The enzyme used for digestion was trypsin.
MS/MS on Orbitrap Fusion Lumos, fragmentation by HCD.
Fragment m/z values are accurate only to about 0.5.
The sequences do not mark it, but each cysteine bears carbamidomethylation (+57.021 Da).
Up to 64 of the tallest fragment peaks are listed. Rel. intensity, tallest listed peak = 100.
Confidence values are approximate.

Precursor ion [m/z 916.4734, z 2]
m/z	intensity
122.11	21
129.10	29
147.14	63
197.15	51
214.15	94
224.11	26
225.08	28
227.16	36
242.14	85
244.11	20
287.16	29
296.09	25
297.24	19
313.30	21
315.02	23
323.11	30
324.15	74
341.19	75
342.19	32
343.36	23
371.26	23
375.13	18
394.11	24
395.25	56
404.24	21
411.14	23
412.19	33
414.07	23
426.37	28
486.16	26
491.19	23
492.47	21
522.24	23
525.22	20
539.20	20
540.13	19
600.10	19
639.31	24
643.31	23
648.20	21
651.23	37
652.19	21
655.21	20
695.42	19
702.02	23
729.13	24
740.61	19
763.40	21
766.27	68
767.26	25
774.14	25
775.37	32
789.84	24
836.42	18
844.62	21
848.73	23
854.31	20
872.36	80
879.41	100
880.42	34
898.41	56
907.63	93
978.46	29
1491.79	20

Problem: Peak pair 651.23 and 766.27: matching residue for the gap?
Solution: A gap of 115.04 fits aspartate (D), residue mass 115.03.

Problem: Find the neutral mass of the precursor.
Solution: By the relation M = (m/z − 1.00728) × 2, M is 1830.932 Da.

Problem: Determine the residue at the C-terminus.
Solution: Lysine, written K.

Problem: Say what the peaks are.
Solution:
- 147.14: y1 +K
- 404.24: y3 +WA
- 491.19: y4 +S
- 651.23: y5 +C
- 766.27: y6 +D
- 879.41: y7 +I
- 978.46: y8 +V
- 525.22: y9²⁺ +A
- 1491.79: y14
- 242.14: b2 +QL
- 341.19: b3 +V
- 412.19: b4 +A
- 854.31: b9
- 129.10: y1-H2O
- 702.02: y13-H2O²⁺
- 224.11: b2-H2O
- 225.08: b2-NH3
- 323.11: b3-H2O
- 324.15: b3-NH3
- 395.25: b4-NH3
- 522.24: b5-H2O
- 836.42: b9-H2O
- 214.15: a2
- 313.30: a3
- 907.63: precursor-H2O²⁺
- 652.19: y5+i
- 767.26: y6+i
- 880.42: y7+i

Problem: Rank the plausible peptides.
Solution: QLVAQSGVAVIDCSWAK
Reliability: secure
Other possibilities: none

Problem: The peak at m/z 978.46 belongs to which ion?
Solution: At m/z 978.46: y8, corresponding to the last 8 residues (VIDCSWAK), charge 1+.

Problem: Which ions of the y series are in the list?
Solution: y1, y3, y4, y5, y6, y7, y8, y9 and y14.

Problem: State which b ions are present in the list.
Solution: b2, b3, b4 and b9.